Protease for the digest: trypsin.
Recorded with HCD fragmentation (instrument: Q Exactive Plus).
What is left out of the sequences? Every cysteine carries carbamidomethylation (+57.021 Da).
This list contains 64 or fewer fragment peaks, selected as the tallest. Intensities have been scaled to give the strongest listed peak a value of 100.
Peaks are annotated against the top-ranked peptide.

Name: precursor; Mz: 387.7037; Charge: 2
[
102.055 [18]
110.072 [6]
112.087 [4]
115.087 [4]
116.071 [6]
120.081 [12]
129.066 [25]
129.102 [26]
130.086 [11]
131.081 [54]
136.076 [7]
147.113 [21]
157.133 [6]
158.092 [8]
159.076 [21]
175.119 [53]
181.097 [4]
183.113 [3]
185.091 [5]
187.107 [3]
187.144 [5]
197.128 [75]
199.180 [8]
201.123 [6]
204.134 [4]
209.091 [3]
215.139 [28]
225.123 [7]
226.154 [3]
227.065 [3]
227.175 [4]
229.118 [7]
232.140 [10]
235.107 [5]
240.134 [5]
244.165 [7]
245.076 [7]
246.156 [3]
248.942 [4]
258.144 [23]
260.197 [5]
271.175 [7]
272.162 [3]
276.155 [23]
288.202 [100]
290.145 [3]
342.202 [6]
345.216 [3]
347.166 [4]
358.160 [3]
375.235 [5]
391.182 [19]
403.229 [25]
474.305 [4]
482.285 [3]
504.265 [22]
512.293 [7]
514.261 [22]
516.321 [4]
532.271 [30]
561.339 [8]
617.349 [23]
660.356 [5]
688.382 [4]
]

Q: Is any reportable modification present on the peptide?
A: Modifications to report: none.

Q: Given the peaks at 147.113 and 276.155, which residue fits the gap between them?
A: A residue mass of 129.043, that of glutamate (E), matches the observed gap of 129.042.

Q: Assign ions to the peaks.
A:
102.055 → a1
129.102 → y1-H2O
130.086 → y1-NH3
147.113 → y1
215.139 → a2
225.123 → b2-H2O
258.144 → y2-H2O
276.155 → y2
514.261 → y5-H2O
532.271 → y5

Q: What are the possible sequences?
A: ELNAAEK
Match confidence: 0.90
Not ruled out: none found

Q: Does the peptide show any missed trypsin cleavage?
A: Zero missed sites.

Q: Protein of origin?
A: Transcription factor SOX-18 (SOX18, P35713), residues 125 to 131.

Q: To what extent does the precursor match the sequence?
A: Theoretical m/z 387.7032; mass error +1.2 ppm.